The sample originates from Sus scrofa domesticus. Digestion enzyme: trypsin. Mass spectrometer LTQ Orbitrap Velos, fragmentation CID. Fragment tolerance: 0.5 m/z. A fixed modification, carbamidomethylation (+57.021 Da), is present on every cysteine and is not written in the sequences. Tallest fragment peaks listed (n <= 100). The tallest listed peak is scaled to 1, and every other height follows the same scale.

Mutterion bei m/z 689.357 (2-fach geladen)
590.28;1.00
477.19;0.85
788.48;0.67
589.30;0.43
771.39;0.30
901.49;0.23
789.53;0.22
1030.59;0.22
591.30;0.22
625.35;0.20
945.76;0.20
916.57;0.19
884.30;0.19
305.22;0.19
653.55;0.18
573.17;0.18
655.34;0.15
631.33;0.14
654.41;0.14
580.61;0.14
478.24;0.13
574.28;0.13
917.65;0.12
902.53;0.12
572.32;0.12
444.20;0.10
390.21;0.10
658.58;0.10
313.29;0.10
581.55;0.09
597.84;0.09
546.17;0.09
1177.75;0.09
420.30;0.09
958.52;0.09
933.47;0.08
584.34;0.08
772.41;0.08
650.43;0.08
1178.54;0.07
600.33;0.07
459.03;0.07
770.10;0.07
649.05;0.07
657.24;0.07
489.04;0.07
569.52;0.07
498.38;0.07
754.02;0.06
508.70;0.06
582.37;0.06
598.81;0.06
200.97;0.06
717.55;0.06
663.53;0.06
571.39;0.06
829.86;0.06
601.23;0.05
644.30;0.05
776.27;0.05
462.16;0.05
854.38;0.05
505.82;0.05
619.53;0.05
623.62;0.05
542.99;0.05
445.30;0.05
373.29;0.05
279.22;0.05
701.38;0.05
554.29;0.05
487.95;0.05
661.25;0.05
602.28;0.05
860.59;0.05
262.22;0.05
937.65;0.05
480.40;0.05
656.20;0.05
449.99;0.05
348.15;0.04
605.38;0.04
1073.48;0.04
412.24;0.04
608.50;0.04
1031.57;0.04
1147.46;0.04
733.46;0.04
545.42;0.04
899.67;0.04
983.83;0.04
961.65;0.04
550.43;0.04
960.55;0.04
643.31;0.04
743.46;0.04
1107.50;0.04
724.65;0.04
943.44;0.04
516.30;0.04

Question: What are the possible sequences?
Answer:
* AEFNQVVLGDSAK	99%

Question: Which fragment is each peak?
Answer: 305.22 y3, 420.30 y4, 477.19 y5, 788.48 y8, 916.57 y9, 1030.59 y10, 1177.75 y11, 589.30 y11^2, 348.15 b3, 462.16 b4, 901.49 b8, 958.52 b9, 1073.48 b10, 444.20 b4-18, 573.17 b5-17, 771.39 b7-17, 572.32 b5-18 or y6-18, 590.28 b5 or y6, 478.24 y5 isotope, 772.41 b7-17 isotope, 789.53 y8 isotope, 902.53 b8 isotope, 917.65 y9 isotope, 1031.57 y10 isotope

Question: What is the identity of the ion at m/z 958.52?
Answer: The signal at m/z 958.52 is annotated b9: the first 9 residues (AEFNQVVLG), charge 1+.

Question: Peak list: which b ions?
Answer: b3, b4, b8, b9 and b10.

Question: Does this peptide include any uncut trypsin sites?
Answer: It has none.

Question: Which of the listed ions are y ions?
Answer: y3, y4, y5, y8, y9, y10 and y11.